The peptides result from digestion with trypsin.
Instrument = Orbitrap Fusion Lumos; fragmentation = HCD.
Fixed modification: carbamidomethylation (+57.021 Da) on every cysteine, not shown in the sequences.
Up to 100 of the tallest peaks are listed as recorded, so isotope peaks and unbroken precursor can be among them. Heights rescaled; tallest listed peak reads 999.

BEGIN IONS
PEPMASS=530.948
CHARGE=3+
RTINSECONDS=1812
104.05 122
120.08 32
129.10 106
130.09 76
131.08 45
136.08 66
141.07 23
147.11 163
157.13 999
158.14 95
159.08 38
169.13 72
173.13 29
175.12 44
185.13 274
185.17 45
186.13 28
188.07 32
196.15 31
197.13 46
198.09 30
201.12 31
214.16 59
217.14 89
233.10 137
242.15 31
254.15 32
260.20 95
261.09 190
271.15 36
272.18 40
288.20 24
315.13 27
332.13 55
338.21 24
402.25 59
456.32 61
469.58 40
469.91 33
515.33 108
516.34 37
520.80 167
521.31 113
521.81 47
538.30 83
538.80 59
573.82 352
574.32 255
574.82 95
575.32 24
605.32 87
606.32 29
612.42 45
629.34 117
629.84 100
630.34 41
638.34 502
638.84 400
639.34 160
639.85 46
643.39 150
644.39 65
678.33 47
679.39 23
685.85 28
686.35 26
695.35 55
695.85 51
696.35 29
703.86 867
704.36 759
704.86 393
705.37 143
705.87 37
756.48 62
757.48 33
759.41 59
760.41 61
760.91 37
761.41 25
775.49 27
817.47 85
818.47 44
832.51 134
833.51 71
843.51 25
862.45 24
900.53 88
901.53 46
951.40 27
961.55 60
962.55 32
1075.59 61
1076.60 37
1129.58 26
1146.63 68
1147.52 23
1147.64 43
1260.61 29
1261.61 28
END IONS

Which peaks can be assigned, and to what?
147.11 -> y_1 +K; 260.20 -> y_2 +L; 456.32 -> y_4 +PV; 612.42 -> y_5 +R; 775.49 -> y_6 +Y; 832.51 -> y_7 +G; 961.55 -> y_8 +E; 1075.59 -> y_9 +N; 538.30 -> y_9++; 1146.63 -> y_10 +A; 573.82 -> y_10++; 638.34 -> y_11++ +E; 703.86 -> y_12++ +M; 469.58 -> y_12+++; 760.41 -> y_13++ +L; 185.13 -> b_2 +AL; 129.10 -> y_1-H2O; 130.09 -> y_1-NH3; 629.34 -> y_11-H2O++; 695.35 -> y_12-NH3++; 157.13 -> a_2; 169.13 -> internal-PV-CO; 197.13 -> internal-PV; 233.10 -> internal-ME-CO; 261.09 -> internal-ME; 315.13 -> internal-EAN; 332.13 -> internal-MEA; 104.05 -> immonium M; 136.08 -> immonium Y; 158.14 -> a_2 M+1; 186.13 -> b_2 M+1; 469.91 -> y_12+++ M+1; 538.80 -> y_9++ M+1; 574.32 -> y_10++ M+1; 574.82 -> y_10++ M+2; 575.32 -> y_10++ M+3; 629.84 -> y_11-H2O++ M+1; 630.34 -> y_11-H2O++ M+2; 638.84 -> y_11++ M+1; 639.34 -> y_11++ M+2; 639.85 -> y_11++ M+3; 695.85 -> y_12-NH3++ M+1; 696.35 -> y_12-NH3++ M+2; 704.36 -> y_12++ M+1; 704.86 -> y_12++ M+2; 705.37 -> y_12++ M+3; 760.91 -> y_13++ M+1; 761.41 -> y_13++ M+2; 833.51 -> y_7 M+1; 962.55 -> y_8 M+1; 1076.60 -> y_9 M+1; 1147.64 -> y_10 M+1

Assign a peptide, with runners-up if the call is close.
ALMEANEGYRPVLK (confidence 99%)
Probably co-isolated: GTGSLQLNLR, charge 2, m/z 529.80; its peaks: 159.08 -> b_2; 175.12 -> y_1; 288.20 -> y_2; 402.25 -> y_3; 515.33 -> y_4; 643.39 -> y_5; 756.48 -> y_6; 843.51 -> y_7; 900.53 -> y_8